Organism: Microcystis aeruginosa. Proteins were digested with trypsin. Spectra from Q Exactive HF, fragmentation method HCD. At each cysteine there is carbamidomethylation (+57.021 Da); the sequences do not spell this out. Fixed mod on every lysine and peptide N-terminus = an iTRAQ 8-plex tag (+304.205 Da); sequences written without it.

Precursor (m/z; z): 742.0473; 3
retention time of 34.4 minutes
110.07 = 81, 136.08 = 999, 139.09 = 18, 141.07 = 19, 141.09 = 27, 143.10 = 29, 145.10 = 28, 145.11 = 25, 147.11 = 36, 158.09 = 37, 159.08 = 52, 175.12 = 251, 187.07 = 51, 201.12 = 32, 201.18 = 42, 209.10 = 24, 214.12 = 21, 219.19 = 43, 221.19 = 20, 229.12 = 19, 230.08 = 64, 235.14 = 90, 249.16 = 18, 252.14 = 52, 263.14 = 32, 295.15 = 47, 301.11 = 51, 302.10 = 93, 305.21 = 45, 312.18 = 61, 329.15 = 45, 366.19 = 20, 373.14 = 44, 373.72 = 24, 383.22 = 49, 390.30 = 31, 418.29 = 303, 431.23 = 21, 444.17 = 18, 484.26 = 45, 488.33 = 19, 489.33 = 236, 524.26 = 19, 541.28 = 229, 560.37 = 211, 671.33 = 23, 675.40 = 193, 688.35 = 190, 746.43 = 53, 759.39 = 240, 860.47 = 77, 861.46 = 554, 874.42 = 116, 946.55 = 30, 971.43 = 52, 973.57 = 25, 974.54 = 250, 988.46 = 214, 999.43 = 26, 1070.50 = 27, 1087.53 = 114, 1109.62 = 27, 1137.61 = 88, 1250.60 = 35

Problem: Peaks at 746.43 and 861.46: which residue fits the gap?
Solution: With a residue mass of 115.03, aspartate (D) matches the gap of 115.03.

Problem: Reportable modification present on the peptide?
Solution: Yes, deamidation on N4.

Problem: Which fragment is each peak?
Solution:
y1: 175.12
y2: 312.18
y3: 383.22
y4: 484.26
y5: 541.28
y6: 688.35
y7: 759.39
y8: 874.42
y9: 988.46
y10: 1087.53
y11: 1250.60
b1: 418.29
b2: 489.33
b3: 560.37
b4: 675.40
b5: 746.43
b6: 861.46
b7: 974.54
b8: 1137.61
y1-NH3: 158.09
y2-NH3: 295.15
y3-NH3: 366.19
y5-NH3: 524.26
y6-NH3: 671.33
y9-NH3: 971.43
y10-NH3: 1070.50
a1: 390.30
a7: 946.55
a8: 1109.62
GT-H2O internal: 141.07
GT internal: 159.08
AN(deam) internal: 187.07
DL-CO internal: 201.12
AH internal: 209.10
VN internal: 214.12
DL internal: 229.12
ND internal: 230.08
YV-CO internal: 235.14
YV internal: 263.14
NDA internal: 301.11
N(deam)AD internal: 302.10
VND internal: 329.15
AN(deam)AD internal: 373.14
Imm-H: 110.07
Imm-Y: 136.08

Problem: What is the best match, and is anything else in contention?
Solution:
1. LAAN(deam)ADLYVNDAFGTAHR, near certain